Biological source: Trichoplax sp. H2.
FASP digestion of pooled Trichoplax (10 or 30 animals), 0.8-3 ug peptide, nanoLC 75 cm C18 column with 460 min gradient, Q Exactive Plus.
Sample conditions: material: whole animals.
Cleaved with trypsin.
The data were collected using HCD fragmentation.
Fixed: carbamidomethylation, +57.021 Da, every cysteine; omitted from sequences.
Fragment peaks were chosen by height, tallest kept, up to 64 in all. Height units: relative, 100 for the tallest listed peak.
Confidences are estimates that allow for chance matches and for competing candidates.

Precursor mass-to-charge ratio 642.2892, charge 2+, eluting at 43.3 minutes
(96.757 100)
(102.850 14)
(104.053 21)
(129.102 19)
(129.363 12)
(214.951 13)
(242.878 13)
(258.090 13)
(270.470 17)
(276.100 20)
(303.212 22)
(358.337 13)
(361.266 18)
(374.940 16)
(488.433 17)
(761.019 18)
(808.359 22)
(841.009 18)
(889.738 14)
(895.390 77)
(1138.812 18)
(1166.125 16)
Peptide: MGSLSTECDRK [fairly high, 90%]
Elemental formula: C49H86N16O20S2
Calculated mass: 1282.5646 Da
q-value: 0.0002
Peak annotations: y7 = 895.390, y6 = 808.359, y2 = 303.212, M immonium = 104.053, b3 = 276.100, y1-H2O = 129.102, b3-H2O = 258.090